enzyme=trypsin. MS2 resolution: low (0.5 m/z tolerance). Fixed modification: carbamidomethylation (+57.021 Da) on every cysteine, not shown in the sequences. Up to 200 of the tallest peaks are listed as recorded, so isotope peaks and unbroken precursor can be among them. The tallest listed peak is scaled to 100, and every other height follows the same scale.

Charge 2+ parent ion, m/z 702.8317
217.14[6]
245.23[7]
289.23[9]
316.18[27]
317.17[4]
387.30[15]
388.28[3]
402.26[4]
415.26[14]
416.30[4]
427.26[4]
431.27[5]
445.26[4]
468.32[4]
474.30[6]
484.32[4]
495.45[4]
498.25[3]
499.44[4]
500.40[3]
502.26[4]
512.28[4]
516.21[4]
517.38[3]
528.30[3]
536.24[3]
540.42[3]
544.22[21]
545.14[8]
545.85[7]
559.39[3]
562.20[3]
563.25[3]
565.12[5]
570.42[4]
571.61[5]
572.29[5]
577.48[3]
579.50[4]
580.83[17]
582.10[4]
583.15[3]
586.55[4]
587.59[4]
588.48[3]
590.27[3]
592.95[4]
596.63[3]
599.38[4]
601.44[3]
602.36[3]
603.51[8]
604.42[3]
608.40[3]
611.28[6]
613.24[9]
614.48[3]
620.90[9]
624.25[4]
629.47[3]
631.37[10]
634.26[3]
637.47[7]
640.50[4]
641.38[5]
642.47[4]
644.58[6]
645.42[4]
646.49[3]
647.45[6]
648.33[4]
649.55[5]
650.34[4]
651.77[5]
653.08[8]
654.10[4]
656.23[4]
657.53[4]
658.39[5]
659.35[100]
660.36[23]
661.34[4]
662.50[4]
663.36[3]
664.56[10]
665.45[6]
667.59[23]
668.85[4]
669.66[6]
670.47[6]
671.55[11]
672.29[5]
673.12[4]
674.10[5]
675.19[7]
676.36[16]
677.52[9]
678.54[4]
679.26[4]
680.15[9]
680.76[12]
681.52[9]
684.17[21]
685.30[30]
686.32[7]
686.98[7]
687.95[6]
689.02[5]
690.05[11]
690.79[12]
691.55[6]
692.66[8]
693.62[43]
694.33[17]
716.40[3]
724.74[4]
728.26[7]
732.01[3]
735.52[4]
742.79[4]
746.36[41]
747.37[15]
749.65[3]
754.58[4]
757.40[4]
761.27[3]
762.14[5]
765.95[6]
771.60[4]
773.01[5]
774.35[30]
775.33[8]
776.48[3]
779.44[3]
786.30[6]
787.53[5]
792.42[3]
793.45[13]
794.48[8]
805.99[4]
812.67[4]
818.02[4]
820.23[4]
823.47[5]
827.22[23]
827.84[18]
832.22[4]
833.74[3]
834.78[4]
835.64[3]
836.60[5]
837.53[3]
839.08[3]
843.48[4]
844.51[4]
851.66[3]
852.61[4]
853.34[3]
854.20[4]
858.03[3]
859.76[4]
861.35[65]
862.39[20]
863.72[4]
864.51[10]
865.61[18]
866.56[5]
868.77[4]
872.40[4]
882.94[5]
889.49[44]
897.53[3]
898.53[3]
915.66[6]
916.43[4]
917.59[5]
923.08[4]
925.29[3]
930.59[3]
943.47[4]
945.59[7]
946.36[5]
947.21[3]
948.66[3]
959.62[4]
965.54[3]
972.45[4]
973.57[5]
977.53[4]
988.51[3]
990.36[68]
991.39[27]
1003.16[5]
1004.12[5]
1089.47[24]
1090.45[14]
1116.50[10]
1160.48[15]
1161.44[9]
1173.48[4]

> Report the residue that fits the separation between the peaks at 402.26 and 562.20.
The spacing of 159.94 matches cysteine (C) with carbamidomethylation, whose residue mass is 160.03.

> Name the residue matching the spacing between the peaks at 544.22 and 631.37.
The gap equals 87.15 and corresponds to serine (S), which has a residue mass of 87.03.

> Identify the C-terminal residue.
Arginine (R).

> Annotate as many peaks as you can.
y3 +GGR (289.23); y4 +L (402.26); y5 +C (562.20); y6 +P (659.35); y7 +D (774.35); y8 +S (861.35); y9 +E (990.36); y10 +V (1089.47); y11 +A (1160.48); y11++ (580.83); b3 +MLA (316.18); b4 +V (415.26); b5 +E (544.22); b6 +S (631.37); b7 +D (746.36); b10 +PCL (1116.50); b11 +G (1173.48); b6-H2O (613.24); b7-H2O (728.26); a2 (217.14); a4 (387.30); a5 (516.21); precursor-H2O++ (693.62); b4 iso1 (416.30); b5 iso1 (545.14); y6 iso1 (660.36); b7 iso1 (747.37); y7 iso1 (775.33); y8 iso1 (862.39); y9 iso1 (991.39); y10 iso1 (1090.45); y11 iso1 (1161.44)

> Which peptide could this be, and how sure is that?
MLAVESDPCLGGR
Posterior probability: 99%
Alternative assignments: n/a

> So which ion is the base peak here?
m/z 659.35 is assigned as y6, that is, the last 6 residues (PCLGGR), charge 1+.

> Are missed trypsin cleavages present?
No.

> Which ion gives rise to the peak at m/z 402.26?
Assignment for m/z 402.26: y4, i.e. the last 4 residues (LGGR), charge 1+.

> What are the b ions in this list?
b3, b4, b5, b6, b7, b10 and b11.